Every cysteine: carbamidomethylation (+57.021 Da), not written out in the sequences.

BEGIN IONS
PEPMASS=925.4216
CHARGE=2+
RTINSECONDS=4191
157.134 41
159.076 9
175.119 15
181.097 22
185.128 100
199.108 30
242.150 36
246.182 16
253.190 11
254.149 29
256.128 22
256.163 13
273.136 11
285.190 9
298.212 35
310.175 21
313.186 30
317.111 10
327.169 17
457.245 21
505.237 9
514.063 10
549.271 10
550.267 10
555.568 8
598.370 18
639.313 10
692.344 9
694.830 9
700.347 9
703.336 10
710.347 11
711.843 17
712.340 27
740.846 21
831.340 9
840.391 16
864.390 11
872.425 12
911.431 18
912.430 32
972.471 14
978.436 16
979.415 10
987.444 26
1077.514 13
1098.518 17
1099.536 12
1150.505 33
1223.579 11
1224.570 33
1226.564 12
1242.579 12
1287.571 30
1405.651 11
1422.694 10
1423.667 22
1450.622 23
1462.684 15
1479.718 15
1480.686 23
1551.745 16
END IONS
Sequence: ASIQYHYDVSNDFYK - 99%
Theoretical neutral mass: 1848.8319 Da; Error: -1.7 ppm; Share of listed intensity explained: 22%; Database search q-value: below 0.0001; Protein: Cyclopropane-fatty-acyl-phospholipid synthase (cfa, Q1LK06); Location: 120-134; Species: Cupriavidus metallidurans; Precursor neutral mass: 1848.829 Da; Order not shown by the fragments: A1-S2, I3-Q4, S10-D12, Y14-K15
Peaks accounted for: 159.076 [b2], 254.149 [b3-H2O], 310.175 [y2], 317.111 [internal-SND], 457.245 [y3], 700.347 [b6], 872.425 [y7], 978.436 [b8], 987.444 [y8], 1077.514 [b9], 1150.505 [y9], 1287.571 [y10], 1450.622 [y11]

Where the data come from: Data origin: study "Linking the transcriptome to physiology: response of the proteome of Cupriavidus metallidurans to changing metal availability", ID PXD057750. Origin (species): Cupriavidus metallidurans CH34. Recorded for this sample: medium: Tris-buffered mineral salt medium with sodium gluconate. Proteins were subjected to digestion with trypsin. The spectra come from Orbitrap Exploris 480, and fragmentation was by HCD.